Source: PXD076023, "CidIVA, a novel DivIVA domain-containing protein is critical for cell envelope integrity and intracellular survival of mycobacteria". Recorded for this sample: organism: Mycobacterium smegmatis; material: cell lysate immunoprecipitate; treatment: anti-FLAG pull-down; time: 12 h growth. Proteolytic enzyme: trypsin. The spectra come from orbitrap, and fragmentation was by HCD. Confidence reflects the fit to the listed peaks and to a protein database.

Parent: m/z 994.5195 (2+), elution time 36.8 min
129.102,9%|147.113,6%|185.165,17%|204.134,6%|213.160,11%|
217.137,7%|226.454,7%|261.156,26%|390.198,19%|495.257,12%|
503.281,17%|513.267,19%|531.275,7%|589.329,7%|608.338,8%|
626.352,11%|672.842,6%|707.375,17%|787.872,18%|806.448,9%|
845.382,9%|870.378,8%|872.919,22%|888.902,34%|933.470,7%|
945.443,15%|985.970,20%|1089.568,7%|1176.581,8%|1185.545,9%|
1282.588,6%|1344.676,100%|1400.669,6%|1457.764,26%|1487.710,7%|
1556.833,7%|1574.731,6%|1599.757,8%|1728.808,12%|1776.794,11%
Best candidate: GTTATVLPASGVTGADVESVR (probable)
Chemical formula: C83H142N24O32 | Cleavages seen: 7 of 20 | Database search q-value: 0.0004 | Observed mass: 1987.024 Da
Fragment annotation:
- 503.281: a6
- 513.267: b6-H2O
- 531.275: b6
- 589.329: y5
- 626.352: b7-H2O
- 672.842: y14 2+
- 933.470: y9
- 1089.568: y11
- 1176.581: y12
- 1344.676: y14
- 1457.764: y15
- 1556.833: y16